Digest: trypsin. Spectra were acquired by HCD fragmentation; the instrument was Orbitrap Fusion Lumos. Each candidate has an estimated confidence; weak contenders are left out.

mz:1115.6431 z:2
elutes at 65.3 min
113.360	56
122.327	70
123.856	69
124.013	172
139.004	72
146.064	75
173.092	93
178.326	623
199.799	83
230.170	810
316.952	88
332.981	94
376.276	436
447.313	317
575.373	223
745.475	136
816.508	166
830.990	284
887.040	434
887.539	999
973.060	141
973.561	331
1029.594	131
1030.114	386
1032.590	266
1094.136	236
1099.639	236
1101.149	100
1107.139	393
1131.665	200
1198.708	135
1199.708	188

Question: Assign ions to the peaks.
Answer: y1 +K(tmt) at 376.276, y2 +A at 447.313, y3 +Q at 575.373, y5 +QL at 816.508, y7 +SE at 1032.590, y8 +V at 1131.665, y12^2+ at 887.040, y14^2+ +GD at 973.060, y15^2+ +L at 1029.594, b2 +TA at 173.092, b9 at 1099.639, b10 +V at 1198.708, precursor-17^2+ at 1107.139, whole tag at 230.170, b10 M+1 at 1199.708

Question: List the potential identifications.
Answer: TALGDIGNK(tmt)VSEQLQAK(tmt) (99%)

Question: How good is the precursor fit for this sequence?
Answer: The mass error is -0.8 ppm, as the calculated m/z is 1115.6440.

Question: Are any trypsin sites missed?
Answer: 1 altogether: after K9.

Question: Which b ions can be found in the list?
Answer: b2, b9 and b10.

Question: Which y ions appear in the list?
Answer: y1, y2, y3, y5, y7, y8, y12, y14 and y15.